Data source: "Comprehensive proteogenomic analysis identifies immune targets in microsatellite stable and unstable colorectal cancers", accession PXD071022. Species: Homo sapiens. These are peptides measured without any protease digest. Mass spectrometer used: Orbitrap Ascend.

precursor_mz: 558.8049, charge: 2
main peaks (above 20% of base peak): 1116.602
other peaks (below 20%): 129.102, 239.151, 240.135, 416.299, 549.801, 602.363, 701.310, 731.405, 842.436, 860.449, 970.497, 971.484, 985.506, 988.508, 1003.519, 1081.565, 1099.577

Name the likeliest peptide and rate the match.
KQEEADRKL
Reliability: 99%

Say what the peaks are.
416.299 y3 +RKL; 602.363 y5 +AD; 731.405 y6 +E; 860.449 y7 +E; 988.508 y8 +Q; 701.310 b6; 985.506 b8 +RK; 842.436 y7-H2O; 970.497 y8-H2O; 971.484 y8-NH3; 239.151 b2-H2O; 240.135 b2-NH3; 549.801 prec-H2O 2+; 1116.602 prec

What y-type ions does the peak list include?
y3, y5, y6, y7 and y8.

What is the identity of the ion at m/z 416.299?
That peak, m/z 416.299, is y3: the last 3 residues (RKL), charge 1+.

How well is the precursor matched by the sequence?
Calculated m/z: 558.8040; error: +1.6 ppm.